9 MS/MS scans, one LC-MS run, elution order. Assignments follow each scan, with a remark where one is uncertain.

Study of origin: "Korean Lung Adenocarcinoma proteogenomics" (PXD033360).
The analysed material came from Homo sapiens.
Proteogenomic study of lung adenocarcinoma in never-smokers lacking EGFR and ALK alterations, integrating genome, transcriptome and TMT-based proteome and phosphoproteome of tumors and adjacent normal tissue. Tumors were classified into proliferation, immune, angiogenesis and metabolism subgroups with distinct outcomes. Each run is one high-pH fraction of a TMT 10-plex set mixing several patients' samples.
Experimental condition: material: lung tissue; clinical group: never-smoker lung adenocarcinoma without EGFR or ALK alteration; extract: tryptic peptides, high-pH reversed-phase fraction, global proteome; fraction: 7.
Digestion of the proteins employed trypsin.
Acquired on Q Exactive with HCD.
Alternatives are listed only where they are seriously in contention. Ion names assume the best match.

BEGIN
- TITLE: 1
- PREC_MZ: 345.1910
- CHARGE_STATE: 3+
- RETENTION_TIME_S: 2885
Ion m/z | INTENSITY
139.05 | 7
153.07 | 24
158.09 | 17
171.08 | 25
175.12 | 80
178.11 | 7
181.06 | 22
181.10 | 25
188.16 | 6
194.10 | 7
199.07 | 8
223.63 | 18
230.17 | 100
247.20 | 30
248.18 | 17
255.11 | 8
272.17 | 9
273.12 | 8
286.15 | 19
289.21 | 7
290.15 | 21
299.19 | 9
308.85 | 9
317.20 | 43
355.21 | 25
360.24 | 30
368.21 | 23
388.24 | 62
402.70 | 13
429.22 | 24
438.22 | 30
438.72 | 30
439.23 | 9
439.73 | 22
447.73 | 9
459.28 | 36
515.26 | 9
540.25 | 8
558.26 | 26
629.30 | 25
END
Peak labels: y(1) +R 175.12; y(2) +D 290.15; y(3)²⁺ +R 223.63; b(1) +[TMT6plex]-S 317.20; b(2) +A 388.24; b(3) +A 459.28; y(1)-NH3 158.09; y(2)-NH3 273.12; y(3)-NH3 429.22; y(4)-NH3 558.26; y(5)-NH3 629.30; a(1) 289.21; a(2) 360.24; int ER 286.15; whole tag 230.17
Potential peptides:
* [TMT6plex]-SAAERDR, 90%
Modified residues: a TMT 6/10/11-plex tag on the N-terminus; Monoisotopic mass: 1032.5515 Da; Mass error: -0.3 ppm; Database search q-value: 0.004; Protein: RAS protein activator like-3 (RASAL3, Q86YV0); Location: 277-283; Organism: Homo sapiens; Precursor neutral mass: 1032.551 Da; Residues the ladder does not order: none

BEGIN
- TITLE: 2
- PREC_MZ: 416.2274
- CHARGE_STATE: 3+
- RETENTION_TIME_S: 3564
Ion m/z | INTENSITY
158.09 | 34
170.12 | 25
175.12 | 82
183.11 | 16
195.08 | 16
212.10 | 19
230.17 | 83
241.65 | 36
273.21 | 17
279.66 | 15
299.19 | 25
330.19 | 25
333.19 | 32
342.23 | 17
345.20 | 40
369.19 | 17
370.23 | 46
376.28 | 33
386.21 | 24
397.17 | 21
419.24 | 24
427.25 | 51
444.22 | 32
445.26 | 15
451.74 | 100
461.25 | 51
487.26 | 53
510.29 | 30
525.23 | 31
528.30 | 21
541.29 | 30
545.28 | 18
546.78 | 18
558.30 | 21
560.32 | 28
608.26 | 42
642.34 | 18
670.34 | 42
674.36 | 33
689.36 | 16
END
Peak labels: y(1) +R 175.12; y(3) +GT 333.19; y(4) +Q 461.25; y(5) +V 560.32; y(6) +E 689.36; y(8)²⁺ +GR 451.74; b(1) +[TMT6plex]-D 345.20; b(3)²⁺ +GR 279.66; y(1)-NH3 158.09; y(4)-NH3 444.22; b(3)-NH3 541.29; b(4)-NH3 670.34; whole tag 230.17
Potential peptides:
* [TMT6plex]-DGREVQGTR, 95%
Modified residues: a TMT 6/10/11-plex tag on the N-terminus; Monoisotopic mass: 1245.6629 Da; Mass error: -2.0 ppm; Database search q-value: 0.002; Protein: Nidogen-2 (NID2, Q14112); Location: 1067-1075; Organism: Homo sapiens; Precursor neutral mass: 1245.660 Da; Residues the ladder does not order: G2-R3, G7-T8

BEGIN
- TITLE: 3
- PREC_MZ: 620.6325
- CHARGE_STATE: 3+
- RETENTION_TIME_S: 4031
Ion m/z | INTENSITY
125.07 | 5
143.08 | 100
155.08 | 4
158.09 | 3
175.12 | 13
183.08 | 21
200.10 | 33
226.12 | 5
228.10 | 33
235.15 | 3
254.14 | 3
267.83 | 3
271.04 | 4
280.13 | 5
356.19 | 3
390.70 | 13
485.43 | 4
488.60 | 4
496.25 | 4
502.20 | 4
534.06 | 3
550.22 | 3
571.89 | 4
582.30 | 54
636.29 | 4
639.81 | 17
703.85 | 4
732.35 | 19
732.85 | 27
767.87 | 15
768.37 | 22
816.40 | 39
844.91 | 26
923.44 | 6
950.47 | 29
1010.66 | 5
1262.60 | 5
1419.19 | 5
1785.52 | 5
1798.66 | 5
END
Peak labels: no ion series assigned
Potential peptides: not identified
Precursor neutral mass: 1858.876 Da

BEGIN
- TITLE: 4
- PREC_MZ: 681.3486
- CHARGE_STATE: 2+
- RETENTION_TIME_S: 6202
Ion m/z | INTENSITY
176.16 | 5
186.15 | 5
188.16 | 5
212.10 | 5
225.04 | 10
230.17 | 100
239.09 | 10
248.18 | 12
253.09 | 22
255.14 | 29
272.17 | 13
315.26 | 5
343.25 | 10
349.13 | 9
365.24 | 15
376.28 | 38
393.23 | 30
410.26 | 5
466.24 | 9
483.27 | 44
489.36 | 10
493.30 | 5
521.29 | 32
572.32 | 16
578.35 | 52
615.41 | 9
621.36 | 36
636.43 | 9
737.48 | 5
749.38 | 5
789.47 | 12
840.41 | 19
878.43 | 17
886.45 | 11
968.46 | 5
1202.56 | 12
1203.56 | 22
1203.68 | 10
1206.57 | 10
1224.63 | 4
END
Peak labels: no ion series assigned
Potential peptides: none found
Precursor neutral mass: 1360.683 Da

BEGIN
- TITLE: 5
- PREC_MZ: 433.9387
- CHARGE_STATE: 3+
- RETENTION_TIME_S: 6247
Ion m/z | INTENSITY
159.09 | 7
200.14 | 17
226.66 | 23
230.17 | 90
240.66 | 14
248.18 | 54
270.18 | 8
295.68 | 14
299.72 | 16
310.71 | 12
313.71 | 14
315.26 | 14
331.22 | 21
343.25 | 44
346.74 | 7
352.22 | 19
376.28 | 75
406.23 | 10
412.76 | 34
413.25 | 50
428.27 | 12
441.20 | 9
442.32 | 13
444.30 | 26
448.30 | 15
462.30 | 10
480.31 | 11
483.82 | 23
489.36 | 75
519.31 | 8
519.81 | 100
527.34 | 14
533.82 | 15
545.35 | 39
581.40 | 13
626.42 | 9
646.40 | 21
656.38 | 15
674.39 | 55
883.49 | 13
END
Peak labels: y(1) +K[TMT6plex] 376.28; y(2) +L 489.36; y(3) +H 626.42; y(3)²⁺ 313.71; b(1) +[TMT6plex]-T 331.22; b(2) +L 444.30; b(3) +T 545.35; b(4) +E 674.39; b(5)²⁺ +H 406.23; b(3)-H2O 527.34; b(4)-H2O 656.38; a(4) 646.40; precursor-NH3³⁺ 428.27; whole tag 230.17
Potential peptides:
* [TMT6plex]-TLTEHLK[TMT6plex], 90%
Modified residues: a TMT 6/10/11-plex tag on the N-terminus and a TMT 6/10/11-plex tag on K7; Monoisotopic mass: 1298.7964 Da; Mass error: -1.6 ppm; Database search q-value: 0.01; Protein: AF4/FMR2 family member 4 (AFF4, Q9UHB7); Location: 1027-1033; Organism: Homo sapiens; Precursor neutral mass: 1298.794 Da; Residues the ladder does not order: none

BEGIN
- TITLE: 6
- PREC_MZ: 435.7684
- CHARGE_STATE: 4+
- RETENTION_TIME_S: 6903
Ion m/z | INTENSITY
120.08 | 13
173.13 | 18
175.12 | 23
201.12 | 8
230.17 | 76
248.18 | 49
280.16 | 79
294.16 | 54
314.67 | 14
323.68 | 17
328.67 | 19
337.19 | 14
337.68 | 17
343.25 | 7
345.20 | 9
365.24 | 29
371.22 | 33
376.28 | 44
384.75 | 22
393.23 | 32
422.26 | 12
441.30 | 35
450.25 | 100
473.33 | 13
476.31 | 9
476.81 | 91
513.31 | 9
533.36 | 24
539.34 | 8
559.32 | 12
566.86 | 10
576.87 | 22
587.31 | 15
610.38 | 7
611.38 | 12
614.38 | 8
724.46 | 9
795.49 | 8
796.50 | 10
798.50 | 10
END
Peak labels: no ion series assigned
Potential peptides: unassigned
Precursor neutral mass: 1739.044 Da

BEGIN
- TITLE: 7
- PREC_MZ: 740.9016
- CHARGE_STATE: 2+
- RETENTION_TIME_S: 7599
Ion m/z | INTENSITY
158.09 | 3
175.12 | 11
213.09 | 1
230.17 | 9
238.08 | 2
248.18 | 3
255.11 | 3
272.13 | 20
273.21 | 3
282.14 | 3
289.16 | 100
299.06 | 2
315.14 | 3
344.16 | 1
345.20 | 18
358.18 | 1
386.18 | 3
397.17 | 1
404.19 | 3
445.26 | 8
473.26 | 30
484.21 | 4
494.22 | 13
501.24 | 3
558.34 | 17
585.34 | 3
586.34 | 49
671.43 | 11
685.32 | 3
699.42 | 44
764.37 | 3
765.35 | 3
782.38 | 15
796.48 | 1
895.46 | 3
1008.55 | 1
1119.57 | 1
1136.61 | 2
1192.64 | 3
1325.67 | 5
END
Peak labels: no ion series assigned
Potential peptides: not identified
Precursor neutral mass: 1479.789 Da

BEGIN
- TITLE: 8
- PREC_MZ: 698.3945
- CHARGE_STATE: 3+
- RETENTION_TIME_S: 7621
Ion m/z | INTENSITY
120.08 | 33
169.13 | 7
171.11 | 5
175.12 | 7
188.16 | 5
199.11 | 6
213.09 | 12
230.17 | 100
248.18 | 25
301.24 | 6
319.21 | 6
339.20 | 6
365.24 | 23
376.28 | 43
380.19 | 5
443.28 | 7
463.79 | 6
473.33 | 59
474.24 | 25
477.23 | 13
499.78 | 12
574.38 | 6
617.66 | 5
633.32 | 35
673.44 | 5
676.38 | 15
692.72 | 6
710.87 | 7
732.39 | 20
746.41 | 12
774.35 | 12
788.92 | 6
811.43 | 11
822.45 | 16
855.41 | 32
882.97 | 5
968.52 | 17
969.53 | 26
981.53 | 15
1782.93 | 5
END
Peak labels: y(1) +K[TMT6plex] 376.28; y(2) +P 473.33; y(3) +T 574.38; y(4) +V 673.44; y(14)²⁺ 882.97; b(2) +[TMT6plex]-VN 443.28; b(7)²⁺ 499.78; b(11)²⁺ 710.87; b(7)-NH3 981.53; a(1) 301.24; precursor-NH3³⁺ 692.72; imm F 120.08; whole tag 230.17
Potential peptides:
* [TMT6plex]-VNNGIRDFSTSVTPK[TMT6plex], 95%
Modified residues: a TMT 6/10/11-plex tag on the N-terminus and a TMT 6/10/11-plex tag on K15; Monoisotopic mass: 2092.1682 Da; Mass error: -3.1 ppm; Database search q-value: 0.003; Protein: Laminin subunit alpha-4 (LAMA4, Q16363); Location: 1709-1723; Organism: Homo sapiens; Precursor neutral mass: 2092.162 Da; Residues the ladder does not order: N3-D7, F8-S11

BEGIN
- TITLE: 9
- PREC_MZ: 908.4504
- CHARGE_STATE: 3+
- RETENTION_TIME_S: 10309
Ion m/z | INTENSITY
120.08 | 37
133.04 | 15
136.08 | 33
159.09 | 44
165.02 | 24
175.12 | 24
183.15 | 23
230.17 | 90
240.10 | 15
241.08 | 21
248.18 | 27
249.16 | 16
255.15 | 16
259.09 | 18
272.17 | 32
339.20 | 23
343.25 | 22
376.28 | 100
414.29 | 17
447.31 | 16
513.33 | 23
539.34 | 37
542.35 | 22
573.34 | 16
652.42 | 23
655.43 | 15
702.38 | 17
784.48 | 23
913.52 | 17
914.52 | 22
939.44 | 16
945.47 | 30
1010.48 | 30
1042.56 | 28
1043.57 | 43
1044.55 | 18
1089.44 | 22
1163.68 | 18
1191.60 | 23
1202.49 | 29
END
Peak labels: no ion series assigned
Potential peptides: no peptide assigned
Precursor neutral mass: 2722.329 Da